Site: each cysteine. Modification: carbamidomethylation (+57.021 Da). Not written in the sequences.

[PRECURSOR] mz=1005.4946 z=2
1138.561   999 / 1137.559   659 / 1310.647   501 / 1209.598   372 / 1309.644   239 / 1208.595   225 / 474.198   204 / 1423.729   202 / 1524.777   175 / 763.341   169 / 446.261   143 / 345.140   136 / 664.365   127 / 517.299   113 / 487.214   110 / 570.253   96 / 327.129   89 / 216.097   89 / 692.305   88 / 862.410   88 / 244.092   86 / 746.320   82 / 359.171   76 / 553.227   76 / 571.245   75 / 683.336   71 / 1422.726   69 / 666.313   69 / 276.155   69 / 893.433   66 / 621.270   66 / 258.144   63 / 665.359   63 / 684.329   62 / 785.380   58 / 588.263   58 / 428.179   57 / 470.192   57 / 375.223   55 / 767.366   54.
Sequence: AATNETLTAPFNDFAAVEK (0.99)
Mods: none
Calculated mass: 2008.9742 Da
Precursor error: +0.2 ppm
Explained intensity: 47%
Backbone bonds with an ion: 11 of 18
Order taken from the database: A1-E5, P10-F11, N12-D13, E18-K19
What each peak is: y10 = 1137.56; y12 = 1309.64; y11 = 1208.60; int PFND = 474.20; y4 = 446.26; int TNE = 345.14; y6 = 664.37; y5 = 517.30; b5 = 487.21; b6-H2O = 570.25; int TNE-H2O = 327.13; int PFNDFA = 692.31; int PFN = 359.17; b7-H2O = 683.34; y13 = 1422.73; y2 = 276.16; y8 = 893.43; int PFNDF = 621.27; y2-H2O = 258.14; b6 = 588.26; b5-NH3 = 470.19; y3 = 375.22

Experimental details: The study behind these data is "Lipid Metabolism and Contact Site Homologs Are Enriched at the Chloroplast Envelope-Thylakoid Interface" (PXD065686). Material from Lathyrus oleraceus was analysed. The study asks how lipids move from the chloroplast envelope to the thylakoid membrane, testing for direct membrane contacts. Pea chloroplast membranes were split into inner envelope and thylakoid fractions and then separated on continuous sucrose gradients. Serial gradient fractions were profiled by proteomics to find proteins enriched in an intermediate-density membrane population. The sample: material: chloroplast membrane fraction; extract: sucrose gradient membrane fraction, in-gel tryptic digest. Digestion protease: trypsin. MS used: Orbitrap Eclipse.